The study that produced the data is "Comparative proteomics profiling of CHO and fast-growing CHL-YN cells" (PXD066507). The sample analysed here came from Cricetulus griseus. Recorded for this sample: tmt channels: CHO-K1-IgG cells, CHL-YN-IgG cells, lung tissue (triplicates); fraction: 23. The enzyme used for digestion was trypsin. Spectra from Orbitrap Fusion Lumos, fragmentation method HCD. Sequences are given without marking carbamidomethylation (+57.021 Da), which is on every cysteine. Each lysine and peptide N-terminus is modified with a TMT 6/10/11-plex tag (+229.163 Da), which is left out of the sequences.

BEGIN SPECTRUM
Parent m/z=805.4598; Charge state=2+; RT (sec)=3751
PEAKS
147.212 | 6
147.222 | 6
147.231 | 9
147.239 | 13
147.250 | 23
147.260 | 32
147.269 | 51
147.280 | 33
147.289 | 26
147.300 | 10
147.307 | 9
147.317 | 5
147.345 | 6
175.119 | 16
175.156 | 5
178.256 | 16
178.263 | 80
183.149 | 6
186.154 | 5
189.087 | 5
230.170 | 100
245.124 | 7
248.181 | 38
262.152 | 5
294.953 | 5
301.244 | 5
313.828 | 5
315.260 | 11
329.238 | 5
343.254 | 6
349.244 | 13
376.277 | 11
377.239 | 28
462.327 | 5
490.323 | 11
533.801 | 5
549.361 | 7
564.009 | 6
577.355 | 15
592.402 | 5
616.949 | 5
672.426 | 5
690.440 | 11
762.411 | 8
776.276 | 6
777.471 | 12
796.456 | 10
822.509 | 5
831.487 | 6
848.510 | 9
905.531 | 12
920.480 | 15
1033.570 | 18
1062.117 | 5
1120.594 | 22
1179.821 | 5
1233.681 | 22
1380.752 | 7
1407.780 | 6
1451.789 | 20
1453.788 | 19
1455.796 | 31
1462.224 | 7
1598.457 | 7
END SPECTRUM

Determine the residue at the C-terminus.
Arginine, written R.

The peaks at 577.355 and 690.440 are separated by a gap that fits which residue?
The residue mass of leucine or isoleucine (L/I) is 113.084, which matches the gap of 113.085.

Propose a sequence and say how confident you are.
FLSLSAGQTTLSR (high)

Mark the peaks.
175.119,y1
262.152,y2
762.411,y7
920.480,y9
1120.594,y11
1233.681,y12
377.239,b1
490.323,b2
577.355,b3
690.440,b4
777.471,b5
848.510,b6
905.531,b7
245.124,y2-NH3
672.426,b4-H2O
349.244,a1
462.327,a2
549.361,a3
796.456,precursor-H2O²⁺
230.170,intact tag

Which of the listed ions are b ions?
b1, b2, b3, b4, b5, b6 and b7.

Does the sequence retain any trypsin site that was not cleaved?
No site was missed.

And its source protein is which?
Mini-chromosome maintenance complex-binding protein (Mcmbp, A0A8C2QEH9), residues 602 to 614 (not unique: other genes encoding it, 2).

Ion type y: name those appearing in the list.
y1, y2, y7, y9, y11 and y12.